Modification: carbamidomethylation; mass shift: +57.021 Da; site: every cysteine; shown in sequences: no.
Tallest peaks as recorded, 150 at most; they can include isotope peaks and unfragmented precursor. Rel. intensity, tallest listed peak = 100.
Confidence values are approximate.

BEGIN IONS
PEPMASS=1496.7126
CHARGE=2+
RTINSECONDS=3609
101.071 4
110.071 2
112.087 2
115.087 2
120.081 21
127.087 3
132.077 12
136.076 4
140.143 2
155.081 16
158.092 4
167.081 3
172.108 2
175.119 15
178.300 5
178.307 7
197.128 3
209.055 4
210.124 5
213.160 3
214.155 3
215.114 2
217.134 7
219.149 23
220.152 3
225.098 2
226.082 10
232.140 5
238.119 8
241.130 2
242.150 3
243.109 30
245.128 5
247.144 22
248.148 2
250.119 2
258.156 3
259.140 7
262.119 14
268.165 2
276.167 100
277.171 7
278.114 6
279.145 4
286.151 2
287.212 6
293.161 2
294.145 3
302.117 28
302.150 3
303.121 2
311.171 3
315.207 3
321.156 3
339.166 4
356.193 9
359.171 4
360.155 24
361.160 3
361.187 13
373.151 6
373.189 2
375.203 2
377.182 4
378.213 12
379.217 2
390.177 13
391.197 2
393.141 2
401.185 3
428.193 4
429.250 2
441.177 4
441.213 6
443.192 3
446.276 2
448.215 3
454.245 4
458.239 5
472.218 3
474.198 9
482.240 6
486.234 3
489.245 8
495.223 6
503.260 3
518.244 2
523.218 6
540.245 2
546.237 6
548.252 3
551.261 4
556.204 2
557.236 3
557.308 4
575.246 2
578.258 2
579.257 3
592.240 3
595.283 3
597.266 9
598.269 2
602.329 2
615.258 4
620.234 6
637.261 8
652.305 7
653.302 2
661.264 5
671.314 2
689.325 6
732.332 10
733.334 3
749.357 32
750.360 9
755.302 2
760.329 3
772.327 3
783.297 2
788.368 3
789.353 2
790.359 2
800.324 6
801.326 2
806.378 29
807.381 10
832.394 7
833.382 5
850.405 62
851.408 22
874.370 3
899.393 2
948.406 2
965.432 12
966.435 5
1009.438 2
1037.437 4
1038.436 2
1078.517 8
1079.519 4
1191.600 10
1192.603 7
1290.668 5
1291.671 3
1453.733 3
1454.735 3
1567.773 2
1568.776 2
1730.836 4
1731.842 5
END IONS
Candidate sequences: {"VFNQLPGM[Oxidation]PFDYNYVLIDTPGFGDTR": "fairly confident"}
Mods: oxidation on M8 | Elemental formula: C138H198N32O41S | Theoretical neutral mass: 2991.4113 Da | Protein match: AAA+ ATPase domain-containing protein (O3P69_001447, A0AAW0V2K9) | Residues: 182-207 | Specificity: one end was not made by the enzyme
Ions assigned: 175.119 [y1 +R] | 276.167 [y2 +T] | 391.197 [y3 +D] | 448.215 [y4 +G] | 595.283 [y5 +F] | 652.305 [y6 +G] | 749.357 [y7 +P] | 850.405 [y8 +T] | 965.432 [y9 +D] | 1078.517 [y10 +I] | 1191.600 [y11 +L] | 1290.668 [y12 +V] | 1453.733 [y13 +Y] | 1567.773 [y14 +N] | 1730.836 [y15 +Y] | 247.144 [b2 +VF] | 361.187 [b3 +N] | 489.245 [b4 +Q] | 602.329 [b5 +L] | 158.092 [y1-NH3] | 258.156 [y2-H2O] | 259.140 [y2-NH3] | 578.258 [y5-NH3] | 732.332 [y7-NH3] | 832.394 [y8-H2O] | 833.382 [y8-NH3] | 948.406 [y9-NH3] | 472.218 [b4-NH3] | 219.149 [a2] | 127.087 [int. PG-CO] | 155.081 [int. PG] | 213.160 [int. VL] | 214.155 [int. QL-CO] | 215.114 [int. NQ-CO] | 217.134 [int. PF-CO] | 242.150 [int. QL] | 243.109 [int. NQ] | 245.128 [int. PF] | 250.119 [int. YN-CO] | 262.119 [int. FN] | 268.165 [int. LPG] | 278.114 [int. YN] | 302.117 [int. PGM[Oxidation]] | 302.150 [int. PGF] | 356.193 [int. NQL] | 359.171 [int. PGFG] | 360.155 [int. PFD] | 377.182 [int. NYV] | 390.177 [int. FNQ] | 393.141 [int. DYN] | 441.177 [int. YNY] | 474.198 [int. PGFGD] | 503.260 [int. FNQL] | 523.218 [int. PFDY] | 540.245 [int. YNYV] | 546.237 [int. PGM[Oxidation]PF] | 556.204 [int. DYNY] | 575.246 [int. PGFGDT] | 637.261 [int. PFDYN] | 661.264 [int. PGM[Oxidation]PFD] | 800.324 [int. PFDYNY] | 101.071 [imm Q] | 112.087 [imm R-NH3] | 120.081 [imm F] | 136.076 [imm Y] | 220.152 [a2 isotope] | 248.148 [b2 isotope] | 277.171 [y2 isotope] | 303.121 [int. PGM[Oxidation] isotope] | 361.160 [int. PFD isotope] | 733.334 [y7-NH3 isotope] | 750.360 [y7 isotope] | 801.326 [int. PFDYNY isotope] | 851.408 [y8 isotope] | 966.435 [y9 isotope] | 1079.519 [y10 isotope] | 1192.603 [y11 isotope] | 1291.671 [y12 isotope] | 1454.735 [y13 isotope] | 1568.776 [y14 isotope] | 1731.842 [y15 isotope]

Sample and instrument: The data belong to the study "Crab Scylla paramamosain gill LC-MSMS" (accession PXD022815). The sample was taken from Scylla paramamosain. Digest: trypsin. Note that the data were acquired on Orbitrap Fusion Lumos with HCD fragmentation.